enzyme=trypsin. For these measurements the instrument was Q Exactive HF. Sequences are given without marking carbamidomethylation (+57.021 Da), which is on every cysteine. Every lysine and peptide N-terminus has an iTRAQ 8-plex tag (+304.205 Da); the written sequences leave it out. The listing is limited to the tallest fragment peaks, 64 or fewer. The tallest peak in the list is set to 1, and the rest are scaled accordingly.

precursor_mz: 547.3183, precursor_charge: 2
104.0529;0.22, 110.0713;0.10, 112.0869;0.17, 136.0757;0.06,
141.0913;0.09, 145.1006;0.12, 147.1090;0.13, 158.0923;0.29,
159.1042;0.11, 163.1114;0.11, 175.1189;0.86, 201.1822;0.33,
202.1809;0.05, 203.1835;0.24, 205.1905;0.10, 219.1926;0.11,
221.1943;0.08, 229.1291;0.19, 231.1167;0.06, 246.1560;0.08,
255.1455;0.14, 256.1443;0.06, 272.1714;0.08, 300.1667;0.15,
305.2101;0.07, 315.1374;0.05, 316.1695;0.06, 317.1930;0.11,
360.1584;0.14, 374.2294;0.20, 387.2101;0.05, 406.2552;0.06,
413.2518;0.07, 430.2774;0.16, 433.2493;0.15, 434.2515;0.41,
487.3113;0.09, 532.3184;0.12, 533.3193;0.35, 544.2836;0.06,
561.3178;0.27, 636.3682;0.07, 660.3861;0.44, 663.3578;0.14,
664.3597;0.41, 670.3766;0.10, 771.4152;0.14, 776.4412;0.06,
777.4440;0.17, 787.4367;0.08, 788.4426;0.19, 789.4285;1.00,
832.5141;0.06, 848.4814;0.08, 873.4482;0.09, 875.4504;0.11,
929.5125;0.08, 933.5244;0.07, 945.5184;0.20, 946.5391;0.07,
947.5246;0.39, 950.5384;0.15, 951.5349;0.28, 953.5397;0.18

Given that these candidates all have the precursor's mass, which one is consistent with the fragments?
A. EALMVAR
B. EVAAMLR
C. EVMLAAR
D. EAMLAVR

C, peptide EVMLAAR.

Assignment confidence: 0.99
Ions assigned:
m/z 104.0529: M immonium
m/z 112.0869: R-NH3 immonium
m/z 158.0923: y1-NH3+
m/z 175.1189: y1+
m/z 229.1291: y2-NH3+
m/z 231.1167: int(VM)
m/z 246.1560: y2+
m/z 300.1667: y3-NH3+
m/z 305.2101: tag ion
m/z 316.1695: int(MLA)
m/z 317.1930: y3+
m/z 413.2518: y4-NH3+
m/z 430.2774: y4+
m/z 434.2515: b1+
m/z 533.3193: b2+
m/z 561.3178: y5+
m/z 636.3682: a3+
m/z 660.3861: y6+
m/z 664.3597: b3+
m/z 777.4440: b4+
m/z 848.4814: b5+